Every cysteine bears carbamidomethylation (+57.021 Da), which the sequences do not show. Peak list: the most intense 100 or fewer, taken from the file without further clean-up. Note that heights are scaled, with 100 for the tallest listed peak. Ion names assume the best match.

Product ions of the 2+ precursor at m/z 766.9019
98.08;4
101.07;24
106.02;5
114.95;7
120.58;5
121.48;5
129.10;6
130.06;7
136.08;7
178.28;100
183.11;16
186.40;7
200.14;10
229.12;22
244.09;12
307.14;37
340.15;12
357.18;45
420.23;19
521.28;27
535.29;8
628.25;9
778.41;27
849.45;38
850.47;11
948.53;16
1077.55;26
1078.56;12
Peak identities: y2 +CK = 307.14, y3 +L = 420.23, y4 +T = 521.28, y7 +SGL = 778.41, y8 +A = 849.45, y9 +V = 948.53, y10 +E = 1077.55, b2 +LD = 229.12, b3 +Q = 357.18, y1-H2O = 129.10, b3-NH3 = 340.15, int(DQ) = 244.09, imm(Q) = 101.07, y10 M+1 = 1078.56
Proposed peptides:
  LDQVEVASGLTLCK (almost certain)
Molecular formula: C65H113N17O23S; Calculated mass: 1531.7916 Da; Explained intensity: 62%; Source protein: Cathepsin D (CTSD, P07339); Residues: 274-287; Taxon: Homo sapiens; Precursor neutral mass: 1531.789 Da

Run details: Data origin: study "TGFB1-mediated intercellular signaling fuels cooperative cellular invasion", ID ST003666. Origin (species): Homo sapiens. Conditions of this sample: material: conditioned medium; strain: leader subpopulation. Cleaved with trypsin. Spectra from Thermo Orbitrap Fusion Lumos Tribrid, fragmentation method HCD.